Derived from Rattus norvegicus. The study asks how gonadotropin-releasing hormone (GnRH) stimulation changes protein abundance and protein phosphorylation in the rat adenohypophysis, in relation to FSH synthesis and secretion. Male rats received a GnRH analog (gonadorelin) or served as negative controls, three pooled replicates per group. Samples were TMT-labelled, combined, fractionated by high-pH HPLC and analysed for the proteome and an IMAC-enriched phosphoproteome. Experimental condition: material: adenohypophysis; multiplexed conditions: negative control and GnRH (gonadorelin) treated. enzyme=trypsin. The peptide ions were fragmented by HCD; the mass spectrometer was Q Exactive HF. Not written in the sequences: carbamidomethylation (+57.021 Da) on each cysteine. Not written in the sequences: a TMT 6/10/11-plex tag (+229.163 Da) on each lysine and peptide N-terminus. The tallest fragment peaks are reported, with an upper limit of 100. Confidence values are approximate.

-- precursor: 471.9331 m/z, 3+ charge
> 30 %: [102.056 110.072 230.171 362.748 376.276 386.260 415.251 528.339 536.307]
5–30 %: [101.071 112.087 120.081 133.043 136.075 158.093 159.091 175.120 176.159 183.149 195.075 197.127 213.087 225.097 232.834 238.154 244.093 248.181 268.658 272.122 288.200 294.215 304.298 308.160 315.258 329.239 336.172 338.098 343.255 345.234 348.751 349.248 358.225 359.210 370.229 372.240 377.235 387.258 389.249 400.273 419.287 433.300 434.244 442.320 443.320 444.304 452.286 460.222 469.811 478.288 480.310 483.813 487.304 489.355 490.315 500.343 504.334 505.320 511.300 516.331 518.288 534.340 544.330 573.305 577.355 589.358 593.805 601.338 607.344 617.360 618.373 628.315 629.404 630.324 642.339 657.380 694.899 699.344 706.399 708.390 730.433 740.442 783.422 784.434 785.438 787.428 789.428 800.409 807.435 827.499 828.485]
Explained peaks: 376.276 -> y1 +K | 536.307 -> y2 +C | 268.658 -> y2++ | 607.344 -> y3 +A | 708.390 -> y4 +T | 377.235 -> b1 +F | 478.288 -> b2 +T | 577.355 -> b3 +V | 706.399 -> b4 +E | 789.428 -> b5-H2O | 349.248 -> a1 | 102.056 -> imm(E) | 120.081 -> imm(F) | 133.043 -> imm(C(cam)) | 230.171 -> whole tag
Putative peptide: FTVETACK
Confidence: very strong
Backbone bonds with an ion: 7 of 7; Measured neutral mass: 1412.777 Da; Order taken from the database: none